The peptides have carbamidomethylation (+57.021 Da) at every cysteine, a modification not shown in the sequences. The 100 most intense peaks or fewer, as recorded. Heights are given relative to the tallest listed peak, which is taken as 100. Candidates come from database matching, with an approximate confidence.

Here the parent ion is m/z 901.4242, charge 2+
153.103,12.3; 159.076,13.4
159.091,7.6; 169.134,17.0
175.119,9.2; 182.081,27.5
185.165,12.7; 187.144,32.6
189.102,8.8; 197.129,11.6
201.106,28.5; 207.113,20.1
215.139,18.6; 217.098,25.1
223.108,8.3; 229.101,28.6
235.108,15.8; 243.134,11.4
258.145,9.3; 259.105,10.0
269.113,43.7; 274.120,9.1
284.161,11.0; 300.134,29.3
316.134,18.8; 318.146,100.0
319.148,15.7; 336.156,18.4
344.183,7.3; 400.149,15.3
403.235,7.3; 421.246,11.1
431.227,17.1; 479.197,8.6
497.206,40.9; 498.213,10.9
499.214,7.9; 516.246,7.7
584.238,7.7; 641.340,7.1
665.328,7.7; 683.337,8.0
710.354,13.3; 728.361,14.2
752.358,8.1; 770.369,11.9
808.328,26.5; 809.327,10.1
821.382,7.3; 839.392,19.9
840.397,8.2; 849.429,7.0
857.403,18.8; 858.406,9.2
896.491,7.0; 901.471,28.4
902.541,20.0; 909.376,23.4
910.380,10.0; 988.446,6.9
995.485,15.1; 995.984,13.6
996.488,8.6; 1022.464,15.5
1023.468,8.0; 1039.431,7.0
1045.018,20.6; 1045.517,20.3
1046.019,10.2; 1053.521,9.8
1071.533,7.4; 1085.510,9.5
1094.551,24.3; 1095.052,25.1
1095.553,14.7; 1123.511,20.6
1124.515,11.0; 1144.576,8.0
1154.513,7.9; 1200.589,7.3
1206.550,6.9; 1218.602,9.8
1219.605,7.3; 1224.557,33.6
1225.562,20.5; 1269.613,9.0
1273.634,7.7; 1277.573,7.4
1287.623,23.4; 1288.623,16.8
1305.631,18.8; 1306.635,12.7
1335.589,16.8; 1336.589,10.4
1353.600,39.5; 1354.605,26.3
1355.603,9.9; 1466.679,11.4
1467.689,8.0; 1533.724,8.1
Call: FSTIETTLTHSSPMSY
Match probability: 99%
Modified residues: none; Calculated mass: 1800.8240 Da; Matched intensity: 59%; Cleavages seen: 12 of 15; Order taken from the database: F1-S2, H10-S11, P13-M14
Labelled peaks: 182.081 [y1], 187.144 [int(TI-28)], 197.129 [int(TI-18)], 201.106 [int(PM-28)], 207.113 [a2], 215.139 [int(TI)], 217.098 [b2-18], 229.101 [int(PM)], 235.108 [b2], 243.134 [int(IE)], 269.113 [y2], 316.134 [int(SPM)], 318.146 [b3-18], 319.148 [b3-18 M+1], 336.156 [b3], 344.183 [int(TIE)], 431.227 [b4-18], 479.197 [y4-18], 497.206 [y4], 498.213 [y4 M+1], 584.238 [y5], 808.328 [y7], 809.327 [y7 M+1], 909.376 [y8], 910.380 [y8 M+1], 1022.464 [y9], 1023.468 [y9 M+1], 1123.511 [y10], 1124.515 [y10 M+1], 1200.589 [b11-18], 1206.550 [y11-18], 1218.602 [b11], 1219.605 [b11 M+1], 1224.557 [y11], 1225.562 [y11 M+1], 1287.623 [b12-18], 1288.623 [b12-18 M+1], 1305.631 [b12], 1306.635 [b12 M+1], 1335.589 [y12-18], 1336.589 [y12-18 M+1], 1353.600 [y12], 1354.605 [y12 M+1], 1355.603 [y12 M+2], 1466.679 [y13], 1467.689 [y13 M+1], 1533.724 [b14]

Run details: Sample source (organism): Arabidopsis thaliana. The study follows total protein levels in Arabidopsis seeds at five physiological stages of germination: dry seed and 6, 26, 48 and 72 hours after imbibition, each in three biological replicates. The proteome was compared with total and polysome-associated mRNA from the same extracts to test whether changes in polysome association precede changes in protein abundance. Sample details: strain: Columbia-0; material: germinating seeds; genotype: wild type; extract: total protein, chloroform/methanol precipitation, tryptic digest. Proteolysis: trypsin. Instrument used: Q Exactive HF. Fragmentation used: HCD.